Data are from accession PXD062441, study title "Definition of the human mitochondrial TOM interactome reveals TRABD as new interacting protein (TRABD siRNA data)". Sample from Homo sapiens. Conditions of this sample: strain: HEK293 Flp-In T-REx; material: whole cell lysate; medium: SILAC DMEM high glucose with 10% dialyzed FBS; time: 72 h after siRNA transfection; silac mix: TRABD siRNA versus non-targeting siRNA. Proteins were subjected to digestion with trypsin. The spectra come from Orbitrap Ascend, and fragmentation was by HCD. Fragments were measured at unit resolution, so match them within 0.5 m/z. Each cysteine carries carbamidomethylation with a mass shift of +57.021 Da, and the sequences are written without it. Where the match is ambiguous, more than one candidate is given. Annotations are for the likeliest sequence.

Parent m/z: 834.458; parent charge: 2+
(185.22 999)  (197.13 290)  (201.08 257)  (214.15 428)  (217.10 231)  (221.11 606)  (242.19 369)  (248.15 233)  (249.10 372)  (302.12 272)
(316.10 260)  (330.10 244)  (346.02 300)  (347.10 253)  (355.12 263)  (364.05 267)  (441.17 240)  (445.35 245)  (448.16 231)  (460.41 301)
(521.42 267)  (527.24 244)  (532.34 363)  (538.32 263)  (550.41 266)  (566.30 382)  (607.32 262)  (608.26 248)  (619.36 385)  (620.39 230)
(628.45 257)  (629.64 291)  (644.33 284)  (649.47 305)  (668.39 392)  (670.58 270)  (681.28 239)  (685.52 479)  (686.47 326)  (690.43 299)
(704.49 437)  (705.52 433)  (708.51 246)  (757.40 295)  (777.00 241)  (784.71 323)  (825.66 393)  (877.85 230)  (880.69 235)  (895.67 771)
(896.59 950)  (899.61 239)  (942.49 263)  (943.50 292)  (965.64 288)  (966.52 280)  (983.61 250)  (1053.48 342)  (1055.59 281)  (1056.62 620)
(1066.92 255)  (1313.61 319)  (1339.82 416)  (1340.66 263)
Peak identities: 644.33 (y5), 757.40 (y6), 983.61 (y8), 1313.61 (y11), 242.19 (b2), 355.12 (b3), 685.52 (b6), 965.64 (y8-H2O), 538.32 (b5-H2O), 668.39 (b6-NH3), 214.15 (a2), 825.66 (p-H2O++)
Leading candidate: QLLSNELLLTQMEK[Label:13C(6)15N(2)], speculative